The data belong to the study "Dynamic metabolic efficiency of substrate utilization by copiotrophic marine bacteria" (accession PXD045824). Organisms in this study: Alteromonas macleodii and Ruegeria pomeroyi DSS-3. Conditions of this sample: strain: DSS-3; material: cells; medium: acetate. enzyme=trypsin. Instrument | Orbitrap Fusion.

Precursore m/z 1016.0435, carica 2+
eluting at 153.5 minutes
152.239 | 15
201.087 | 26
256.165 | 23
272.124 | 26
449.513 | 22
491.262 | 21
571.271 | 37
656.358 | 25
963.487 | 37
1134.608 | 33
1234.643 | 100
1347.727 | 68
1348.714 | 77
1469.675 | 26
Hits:
* LAAEEGILTGISGGASLAAAMK	90%
Mods: none; Calculated monoisotopic mass: 2030.0718 Da; Species: Ruegeria pomeroyi; Observed mass: 2030.072 Da; Residues whose order the peaks leave open: L1-A3, E4-G6, T9-I11, S12-L17, A18-K22
Assignments: y5 = 491.262; y11 = 963.487; y14 = 1234.643; y15 = 1347.727; b3 = 256.165; b6 = 571.271; int(AE) = 201.087; int(AAE) = 272.124